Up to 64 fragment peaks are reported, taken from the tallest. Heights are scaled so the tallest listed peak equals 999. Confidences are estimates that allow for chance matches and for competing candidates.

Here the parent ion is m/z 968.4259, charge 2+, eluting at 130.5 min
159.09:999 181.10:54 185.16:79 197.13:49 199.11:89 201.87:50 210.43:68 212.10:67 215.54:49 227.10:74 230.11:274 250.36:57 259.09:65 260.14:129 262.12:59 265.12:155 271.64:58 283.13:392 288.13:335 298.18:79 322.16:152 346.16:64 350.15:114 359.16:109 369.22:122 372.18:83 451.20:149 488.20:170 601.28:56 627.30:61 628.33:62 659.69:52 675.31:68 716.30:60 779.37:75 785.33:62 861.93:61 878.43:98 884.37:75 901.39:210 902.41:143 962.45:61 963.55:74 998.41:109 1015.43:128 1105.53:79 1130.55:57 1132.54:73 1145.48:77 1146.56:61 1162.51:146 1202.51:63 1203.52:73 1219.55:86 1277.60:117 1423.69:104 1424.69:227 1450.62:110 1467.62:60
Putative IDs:
1. TQEELDNANFGFTWYT, 0.90
Monoisotopic mass: 1934.8323 Da | Error: +2.6 ppm | Bond coverage: 10 of 15
What each peak is:
159.09  imm W
212.10  b2-18
230.11  b2
259.09  int(EE)
260.14  int(TW-28)
262.12  int(NF)
265.12  y2-18
283.13  y2
288.13  int(TW)
359.16  b3
372.18  int(EEL)
451.20  y3-18
488.20  b4
601.28  b5
716.30  b6
884.37  b8-17
901.39  b8
998.41  b9-17
1015.43  b9
1145.48  b10-17
1162.51  b10
1202.51  b11-17
1203.52  y10-17
1450.62  b13-17
1467.62  b13

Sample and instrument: The sample comes from Cricetulus griseus. Sample conditions: strain: CHO-K1 (monoclonal antibody producing); material: cells; medium: SFM-II; treatment: temperature shift to 31 °C. Digestion of the proteins employed trypsin. Instrument: Orbitrap Eclipse, HCD.